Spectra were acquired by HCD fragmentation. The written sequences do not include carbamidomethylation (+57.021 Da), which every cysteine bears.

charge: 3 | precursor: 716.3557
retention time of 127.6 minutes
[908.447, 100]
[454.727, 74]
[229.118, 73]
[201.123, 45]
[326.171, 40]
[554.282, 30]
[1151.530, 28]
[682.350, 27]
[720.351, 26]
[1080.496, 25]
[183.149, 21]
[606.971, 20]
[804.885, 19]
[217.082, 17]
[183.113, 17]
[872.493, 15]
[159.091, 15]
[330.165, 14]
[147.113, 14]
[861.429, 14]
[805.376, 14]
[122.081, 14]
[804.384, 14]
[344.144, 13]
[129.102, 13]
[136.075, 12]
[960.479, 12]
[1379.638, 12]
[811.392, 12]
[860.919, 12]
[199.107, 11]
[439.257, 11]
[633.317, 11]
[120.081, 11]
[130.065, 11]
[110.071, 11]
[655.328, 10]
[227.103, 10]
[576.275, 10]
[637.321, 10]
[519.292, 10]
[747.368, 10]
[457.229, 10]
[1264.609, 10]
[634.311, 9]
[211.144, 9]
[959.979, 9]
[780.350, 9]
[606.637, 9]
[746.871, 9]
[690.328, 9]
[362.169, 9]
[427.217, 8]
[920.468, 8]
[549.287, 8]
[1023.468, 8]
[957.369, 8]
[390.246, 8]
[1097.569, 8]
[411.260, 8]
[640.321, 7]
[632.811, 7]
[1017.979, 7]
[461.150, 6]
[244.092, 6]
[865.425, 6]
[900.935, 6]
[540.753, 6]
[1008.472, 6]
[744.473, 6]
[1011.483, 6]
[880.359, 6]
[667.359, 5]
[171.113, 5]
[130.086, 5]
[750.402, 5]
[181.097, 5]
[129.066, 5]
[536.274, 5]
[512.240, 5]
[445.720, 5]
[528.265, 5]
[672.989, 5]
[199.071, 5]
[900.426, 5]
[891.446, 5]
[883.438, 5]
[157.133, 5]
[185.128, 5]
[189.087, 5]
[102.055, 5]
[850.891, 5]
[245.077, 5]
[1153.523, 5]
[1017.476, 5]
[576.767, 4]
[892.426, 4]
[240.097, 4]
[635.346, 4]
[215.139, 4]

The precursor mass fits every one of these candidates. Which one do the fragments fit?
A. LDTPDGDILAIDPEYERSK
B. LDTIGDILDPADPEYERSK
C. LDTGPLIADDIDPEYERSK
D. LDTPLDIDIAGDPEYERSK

Option D. b and y ion matches: 16 for A, 13 for B, 14 for C and 27 for D.

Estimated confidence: 0.99
Assigned peaks: 102.055 -> imm(E), 129.066 -> int(AG), 129.102 -> y(1)-H2O, 130.086 -> y(1)-NH3, 136.075 -> imm(Y), 147.113 -> y(1), 157.133 -> int(IA-CO), 171.113 -> int(TP-CO), 181.097 -> int(TP-H2O), 183.149 -> int(PL-CO), 185.128 -> int(IA), 189.087 -> int(DT-CO), 199.071 -> int(DT-H2O), 199.107 -> int(TP), 201.123 -> a(2), 211.144 -> int(PL), 217.082 -> int(DT), 227.103 -> int(PE), 229.118 -> b(2), 244.092 -> int(AGD), 326.171 -> int(PLD), 330.165 -> b(3), 344.144 -> int(DID), 390.246 -> y(3), 427.217 -> b(4), 439.257 -> int(PLDI), 445.720 -> y(7)-H2O 2+, 454.727 -> y(7) 2+, 457.229 -> int(LDID), 512.240 -> y(8) 2+, 519.292 -> y(4), 540.753 -> y(9) 2+, 554.282 -> int(PLDID), 576.275 -> y(10) 2+, 606.637 -> y(16) 3+, 632.811 -> y(11) 2+, 637.321 -> b(6)-H2O, 640.321 -> y(17) 3+, 655.328 -> b(6), 682.350 -> y(5), 690.328 -> y(12) 2+, 746.871 -> y(13) 2+, 747.368 -> y(13) 2+ isotope, 750.402 -> b(7)-H2O, 804.384 -> y(14) 2+, 804.885 -> y(14) 2+ isotope, 811.392 -> y(6), 860.919 -> y(15) 2+, 865.425 -> b(8)-H2O, 883.438 -> b(8), 900.935 -> y(16)-NH3 2+, 908.447 -> y(7), 959.979 -> y(17) 2+, 960.479 -> y(17) 2+ isotope, 1008.472 -> y(18)-H2O 2+, 1017.476 -> y(18) 2+, 1017.979 -> y(18) 2+ isotope, 1023.468 -> y(8), 1080.496 -> y(9), 1151.530 -> y(10), 1264.609 -> y(11), 1379.638 -> y(12)